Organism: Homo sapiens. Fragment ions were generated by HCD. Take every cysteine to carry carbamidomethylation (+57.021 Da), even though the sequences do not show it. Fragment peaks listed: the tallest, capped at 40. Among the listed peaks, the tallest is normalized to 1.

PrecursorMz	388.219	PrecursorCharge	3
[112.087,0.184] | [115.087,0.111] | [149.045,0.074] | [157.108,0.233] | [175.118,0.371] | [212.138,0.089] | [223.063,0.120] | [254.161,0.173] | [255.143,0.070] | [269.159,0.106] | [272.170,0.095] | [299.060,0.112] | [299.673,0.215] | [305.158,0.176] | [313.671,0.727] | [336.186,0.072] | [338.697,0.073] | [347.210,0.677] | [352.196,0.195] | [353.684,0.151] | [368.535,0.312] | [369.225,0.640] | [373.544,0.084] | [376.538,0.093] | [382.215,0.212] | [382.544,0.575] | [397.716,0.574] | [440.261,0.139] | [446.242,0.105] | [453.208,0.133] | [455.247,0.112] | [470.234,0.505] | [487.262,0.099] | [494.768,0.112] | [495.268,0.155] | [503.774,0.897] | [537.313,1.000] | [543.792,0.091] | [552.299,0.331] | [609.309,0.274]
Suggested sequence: RPTDRPAPPR [0.99]
Cleavages seen: 8 of 9; Protein: Protein LSM14 homolog B (LSM14B, Q9BX40); Residues: 51-60
Assignments: 175.118 = y_1+, 272.170 = y_2+, 369.225 = y_3+, 440.261 = y_4+, 537.313 = y_5+, 269.159 = y_5++, 347.210 = y_6++, 455.247 = y_8++, 503.774 = y_9++, 336.186 = y_9+++, 254.161 = b_2+, 470.234 = b_4+, 313.671 = b_5++, 397.716 = b_7++, 446.242 = b_8++, 494.768 = b_9++, 157.108 = y_1-H2O+, 255.143 = y_2-NH3+, 352.196 = y_3-NH3+, 338.697 = y_6-NH3++, 453.208 = b_4-NH3+, 609.309 = b_5-NH3+, 305.158 = b_5-NH3++, 353.684 = b_6-NH3++, 382.215 = p-H2O+++, 382.544 = p-NH3+++, 112.087 = immonium R-NH3